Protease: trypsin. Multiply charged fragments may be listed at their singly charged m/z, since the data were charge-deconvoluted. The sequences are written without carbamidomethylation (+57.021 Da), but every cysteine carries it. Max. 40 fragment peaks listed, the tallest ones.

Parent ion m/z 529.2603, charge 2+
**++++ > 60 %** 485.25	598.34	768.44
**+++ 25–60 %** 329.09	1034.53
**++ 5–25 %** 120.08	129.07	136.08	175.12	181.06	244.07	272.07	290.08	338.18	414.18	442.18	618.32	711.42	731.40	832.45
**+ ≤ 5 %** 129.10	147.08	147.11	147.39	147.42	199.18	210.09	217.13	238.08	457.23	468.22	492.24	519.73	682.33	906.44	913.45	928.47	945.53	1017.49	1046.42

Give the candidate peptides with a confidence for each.
ECGLIFYR (confidence 0.99)

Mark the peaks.
768.44,y_6
598.34,y_4
485.25,y_3
329.09,b_3-H2O
175.12,y_1
338.18,y_2
272.07,b_2-H2O
711.42,y_5
442.18,b_4-H2O
136.08,Imm-Y
120.08,Imm-F
290.08,b_2
468.22,y_3-NH3
928.47,y_7